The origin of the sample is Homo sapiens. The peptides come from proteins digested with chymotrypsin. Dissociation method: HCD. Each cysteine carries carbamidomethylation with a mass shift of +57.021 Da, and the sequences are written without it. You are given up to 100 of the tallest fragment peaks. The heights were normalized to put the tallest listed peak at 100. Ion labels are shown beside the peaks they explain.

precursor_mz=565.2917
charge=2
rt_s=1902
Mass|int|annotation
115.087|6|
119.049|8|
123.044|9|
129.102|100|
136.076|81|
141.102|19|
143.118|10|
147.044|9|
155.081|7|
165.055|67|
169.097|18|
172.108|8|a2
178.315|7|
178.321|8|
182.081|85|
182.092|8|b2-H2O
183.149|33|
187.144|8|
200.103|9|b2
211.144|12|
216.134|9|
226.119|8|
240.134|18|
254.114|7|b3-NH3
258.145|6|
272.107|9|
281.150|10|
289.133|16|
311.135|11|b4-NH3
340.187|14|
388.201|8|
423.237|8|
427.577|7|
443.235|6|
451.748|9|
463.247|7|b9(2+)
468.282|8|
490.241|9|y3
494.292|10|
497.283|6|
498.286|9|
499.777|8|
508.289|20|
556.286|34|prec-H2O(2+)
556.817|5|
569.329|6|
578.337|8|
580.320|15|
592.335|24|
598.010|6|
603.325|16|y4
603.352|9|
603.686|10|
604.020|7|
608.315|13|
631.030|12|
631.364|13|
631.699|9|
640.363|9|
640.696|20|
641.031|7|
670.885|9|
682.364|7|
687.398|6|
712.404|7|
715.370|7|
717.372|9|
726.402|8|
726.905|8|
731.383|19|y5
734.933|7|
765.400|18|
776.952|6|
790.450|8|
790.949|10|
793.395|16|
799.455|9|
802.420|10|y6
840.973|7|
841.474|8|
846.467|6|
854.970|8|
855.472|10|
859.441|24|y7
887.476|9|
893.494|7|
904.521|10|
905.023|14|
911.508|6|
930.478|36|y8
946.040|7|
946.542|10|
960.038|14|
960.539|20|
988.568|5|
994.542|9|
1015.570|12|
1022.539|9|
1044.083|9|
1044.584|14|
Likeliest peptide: QAAGAQLREW
Probability correct: 90%
Modified residues: none
Error: +1.1 ppm
Intensity explained: 14%
Bonds covered: 7 of 9
Source protein: IgGFc-binding protein (FCGBP, Q9Y6R7)
Measured neutral mass: 1128.569 Da
Cleavage: one end was not made by the enzyme
Residues the ladder does not order: Q1-A2, R8-E9